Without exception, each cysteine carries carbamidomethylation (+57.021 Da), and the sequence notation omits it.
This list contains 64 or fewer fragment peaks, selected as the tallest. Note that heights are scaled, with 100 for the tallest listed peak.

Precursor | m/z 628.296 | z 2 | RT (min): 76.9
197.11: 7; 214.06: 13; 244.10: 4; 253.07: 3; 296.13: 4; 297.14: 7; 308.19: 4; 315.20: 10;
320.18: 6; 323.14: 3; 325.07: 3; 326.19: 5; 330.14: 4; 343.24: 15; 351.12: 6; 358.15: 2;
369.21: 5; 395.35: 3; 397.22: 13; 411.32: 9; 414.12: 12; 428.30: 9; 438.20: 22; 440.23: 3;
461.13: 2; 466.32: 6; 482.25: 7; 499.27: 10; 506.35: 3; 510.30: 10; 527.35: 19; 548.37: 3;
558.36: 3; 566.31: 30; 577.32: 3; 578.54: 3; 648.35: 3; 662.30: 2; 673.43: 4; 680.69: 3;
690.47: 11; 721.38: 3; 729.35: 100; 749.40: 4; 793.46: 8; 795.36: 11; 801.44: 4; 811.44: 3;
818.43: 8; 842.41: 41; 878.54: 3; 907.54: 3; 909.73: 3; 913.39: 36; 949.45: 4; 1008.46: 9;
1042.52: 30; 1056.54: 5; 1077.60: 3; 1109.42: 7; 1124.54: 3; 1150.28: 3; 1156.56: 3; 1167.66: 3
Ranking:
  VNEAIYQMCK (0.99)
Molecular formula: C53H86N14O17S2
Matched intensity: 70%
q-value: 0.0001
Neutral mass: 1254.577 Da
Matched peaks:
197.11: 7 b2-NH3; 214.06: 13 b2; 244.10: 4 ?; 253.07: 3 ?; 296.13: 4 ?; 297.14: 7 ?; 308.19: 4 ?; 315.20: 10 a3;
320.18: 6 ?; 323.14: 3 ?; 325.07: 3 ?; 326.19: 5 b3-NH3; 330.14: 4 ?; 343.24: 15 b3; 351.12: 6 ?; 358.15: 2 ?;
369.21: 5 ?; 395.35: 3 ?; 397.22: 13 b4-NH3; 411.32: 9 ?; 414.12: 12 b4; 428.30: 9 ?; 438.20: 22 y3; 440.23: 3 ?;
461.13: 2 ?; 466.32: 6 ?; 482.25: 7 ?; 499.27: 10 a5; 506.35: 3 ?; 510.30: 10 b5-NH3; 527.35: 19 b5; 548.37: 3 ?;
558.36: 3 ?; 566.31: 30 y4; 577.32: 3 ?; 578.54: 3 ?; 648.35: 3 ?; 662.30: 2 ?; 673.43: 4 b6-NH3; 680.69: 3 ?;
690.47: 11 b6; 721.38: 3 ?; 729.35: 100 y5; 749.40: 4 ?; 793.46: 8 ?; 795.36: 11 ?; 801.44: 4 b7-NH3; 811.44: 3 ?;
818.43: 8 b7; 842.41: 41 y6; 878.54: 3 ?; 907.54: 3 ?; 909.73: 3 ?; 913.39: 36 y7; 949.45: 4 b8; 1008.46: 9 ?;
1042.52: 30 y8; 1056.54: 5 ?; 1077.60: 3 ?; 1109.42: 7 b9; 1124.54: 3 ?; 1150.28: 3 ?; 1156.56: 3 y9; 1167.66: 3 ?

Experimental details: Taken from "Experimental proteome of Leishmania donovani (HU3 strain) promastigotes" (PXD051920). The sample was obtained from Leishmania donovani. Recorded for this sample: strain: HU3; material: promastigote cells; time: mid-logarithmic growth phase; medium: RPMI with 10% fetal bovine serum and hemin. Protein digestion was performed with trypsin. Spectra from LTQ Orbitrap Velos. Fragment m/z values are accurate only to about 0.5.